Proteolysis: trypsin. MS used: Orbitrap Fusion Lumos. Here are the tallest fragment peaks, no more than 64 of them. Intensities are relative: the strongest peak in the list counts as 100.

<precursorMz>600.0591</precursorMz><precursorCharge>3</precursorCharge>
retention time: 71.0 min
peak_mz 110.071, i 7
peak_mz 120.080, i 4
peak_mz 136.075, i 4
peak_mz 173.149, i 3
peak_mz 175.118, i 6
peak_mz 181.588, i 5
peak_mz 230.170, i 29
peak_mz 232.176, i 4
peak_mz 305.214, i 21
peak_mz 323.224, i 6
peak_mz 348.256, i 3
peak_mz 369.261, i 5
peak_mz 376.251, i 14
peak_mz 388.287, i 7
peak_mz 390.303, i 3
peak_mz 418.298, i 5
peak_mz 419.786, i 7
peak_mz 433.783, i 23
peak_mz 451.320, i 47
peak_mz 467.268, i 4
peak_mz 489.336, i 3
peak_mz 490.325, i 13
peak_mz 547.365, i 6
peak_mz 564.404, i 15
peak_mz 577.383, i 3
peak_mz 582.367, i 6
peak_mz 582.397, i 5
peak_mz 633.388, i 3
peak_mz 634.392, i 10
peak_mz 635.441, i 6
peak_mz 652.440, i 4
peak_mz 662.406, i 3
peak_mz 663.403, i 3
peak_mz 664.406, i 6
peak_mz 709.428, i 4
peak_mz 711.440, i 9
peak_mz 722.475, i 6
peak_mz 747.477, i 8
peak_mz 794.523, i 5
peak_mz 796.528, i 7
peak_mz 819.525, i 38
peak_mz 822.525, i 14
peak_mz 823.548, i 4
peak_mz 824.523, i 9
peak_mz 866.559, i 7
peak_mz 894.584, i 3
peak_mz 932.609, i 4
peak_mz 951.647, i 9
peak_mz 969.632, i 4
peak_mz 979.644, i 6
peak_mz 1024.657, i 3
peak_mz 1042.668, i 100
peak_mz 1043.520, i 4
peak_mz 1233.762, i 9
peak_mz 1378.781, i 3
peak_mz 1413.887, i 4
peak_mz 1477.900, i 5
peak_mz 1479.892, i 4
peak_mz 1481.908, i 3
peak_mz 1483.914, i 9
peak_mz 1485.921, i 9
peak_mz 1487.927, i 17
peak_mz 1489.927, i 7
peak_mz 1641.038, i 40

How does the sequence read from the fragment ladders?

The precursor's neutral mass is 1797.155 Da, given m/z 600.0591 and charge 3+.

y ladder, starting at 19.018 for water plus a proton, read from the C-terminus:
y1 451.320: +432.302 = K(+304.21)
y2 564.404: +113.084 = L/I
y3 635.441: +71.037 = A
y4 722.475: +87.034 = S
y5 819.525: +97.050 = P
y6 932.609: +113.084 = L/I
MH+ - last y ion: 865.55 = tentatively E + K(+304.21), after taking off the terminal +304.21, order unknown

b ladder from the N-terminus, baseline proton = 1.007:
b2 866.559: +865.552 = tentatively E + K(+304.21), after taking off the terminal +304.21, order unknown
b3 979.644: +113.085 = L/I

These singly charged ions give only part of the sequence: (865.552 Da)LPSALK[TMTpro]. Any L could be I.

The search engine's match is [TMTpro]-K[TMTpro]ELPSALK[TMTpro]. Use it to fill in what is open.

The gap of 865.552 is [TMTpro]-K[TMTpro]E, calculated 865.552.
The whole peptide comes to 1797.155 Da, against 1797.155 measured.

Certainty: very high
Fragment matches: intact tag 305.214, b1^2+ 369.261, b2^2+ 433.783, y1 451.320, b3^2+ 490.325, y2 564.404, b5^2+ 582.367, y3 635.441, y4 722.475, y5 819.525, b2 866.559, y6 932.609, a3 951.647, b3 979.644